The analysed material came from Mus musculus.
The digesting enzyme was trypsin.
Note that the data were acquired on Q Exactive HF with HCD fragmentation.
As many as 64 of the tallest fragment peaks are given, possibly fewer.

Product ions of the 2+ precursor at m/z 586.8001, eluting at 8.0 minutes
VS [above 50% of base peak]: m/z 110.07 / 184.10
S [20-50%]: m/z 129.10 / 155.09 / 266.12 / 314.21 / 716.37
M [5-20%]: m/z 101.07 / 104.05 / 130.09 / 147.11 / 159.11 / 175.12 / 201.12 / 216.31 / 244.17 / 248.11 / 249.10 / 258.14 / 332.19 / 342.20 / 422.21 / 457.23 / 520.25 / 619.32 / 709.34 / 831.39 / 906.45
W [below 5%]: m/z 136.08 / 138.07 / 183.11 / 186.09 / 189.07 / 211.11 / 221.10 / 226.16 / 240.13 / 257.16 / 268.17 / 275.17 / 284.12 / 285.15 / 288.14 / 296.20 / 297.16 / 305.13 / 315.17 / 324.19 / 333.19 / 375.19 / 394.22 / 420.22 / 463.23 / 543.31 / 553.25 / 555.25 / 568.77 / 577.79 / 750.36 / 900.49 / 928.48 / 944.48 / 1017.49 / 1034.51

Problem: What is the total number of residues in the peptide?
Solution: 10 residues in total.

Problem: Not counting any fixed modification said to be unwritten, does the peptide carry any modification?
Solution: Yes, it has succinylation on K1.

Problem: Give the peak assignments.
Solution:
y7 716.37
a2 314.21
y8 831.39
b3 457.23
y6 619.32
a1 201.12
immonium Q 101.07
b2 342.20
y1 175.12
y4 420.22
int. DPA 284.12
int. PAQ 297.16
y9 944.48
y3 333.19
b2-18 324.19
parent-18^2+ 577.79

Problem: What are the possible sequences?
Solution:
1. K[+100.0160]LDPAQSASR, 99%

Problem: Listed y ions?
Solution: y1, y3, y4, y6, y7, y8 and y9.

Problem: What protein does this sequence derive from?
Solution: Spectrin alpha chain, non-erythrocytic 1 (Sptan1, P16546), residues 1023 to 1032.

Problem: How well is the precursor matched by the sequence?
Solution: Theoretical m/z 586.7989; mass error +2.0 ppm.

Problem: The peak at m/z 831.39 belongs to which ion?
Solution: At m/z 831.39 the ion is y8, which denotes the last 8 residues (DPAQSASR), charge 1+.